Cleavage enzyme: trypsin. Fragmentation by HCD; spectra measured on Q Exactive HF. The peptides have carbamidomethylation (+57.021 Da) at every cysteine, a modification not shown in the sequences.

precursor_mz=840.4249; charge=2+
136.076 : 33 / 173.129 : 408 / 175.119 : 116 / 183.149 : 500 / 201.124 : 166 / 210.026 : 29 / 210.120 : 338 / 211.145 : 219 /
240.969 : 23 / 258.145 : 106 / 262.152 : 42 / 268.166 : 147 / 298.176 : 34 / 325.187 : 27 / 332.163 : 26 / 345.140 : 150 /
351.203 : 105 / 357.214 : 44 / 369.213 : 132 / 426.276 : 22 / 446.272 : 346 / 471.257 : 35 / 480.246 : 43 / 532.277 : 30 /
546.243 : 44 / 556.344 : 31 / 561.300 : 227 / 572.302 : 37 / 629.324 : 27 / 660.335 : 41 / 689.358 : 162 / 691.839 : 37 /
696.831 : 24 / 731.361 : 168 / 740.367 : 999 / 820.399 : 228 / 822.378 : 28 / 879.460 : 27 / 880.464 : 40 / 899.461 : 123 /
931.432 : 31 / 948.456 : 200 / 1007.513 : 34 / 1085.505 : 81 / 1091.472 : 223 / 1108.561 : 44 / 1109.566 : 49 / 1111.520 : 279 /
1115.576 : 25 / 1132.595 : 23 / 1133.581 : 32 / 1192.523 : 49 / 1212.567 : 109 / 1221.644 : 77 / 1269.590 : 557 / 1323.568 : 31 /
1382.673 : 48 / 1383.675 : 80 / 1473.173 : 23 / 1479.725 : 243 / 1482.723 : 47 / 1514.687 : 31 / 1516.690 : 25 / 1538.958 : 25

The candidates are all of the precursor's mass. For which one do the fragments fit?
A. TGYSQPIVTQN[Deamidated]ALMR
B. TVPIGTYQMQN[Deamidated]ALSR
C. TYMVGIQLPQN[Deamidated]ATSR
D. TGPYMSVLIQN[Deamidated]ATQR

Result: B, TVPIGTYQMQN[Deamidated]ALSR.

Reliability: 99%
Interpreted peaks:
- 136.076: Y immonium
- 173.129: a2
- 175.119: y1
- 183.149: internal PI-CO
- 201.124: b2
- 211.145: internal PI
- 262.152: y2
- 268.166: internal PIG
- 298.176: b3
- 369.213: internal PIGT
- 446.272: y4
- 532.277: internal PIGTY
- 561.300: y5
- 660.335: internal PIGTYQ
- 689.358: y6
- 691.839: y12++
- 731.361: y13-H2O++
- 740.367: y13++
- 820.399: y7
- 931.432: y8-NH3
- 948.456: y8
- 1111.520: y9
- 1212.567: y10
- 1269.590: y11
- 1382.673: y12
- 1383.675: y12 iso1
- 1479.725: y13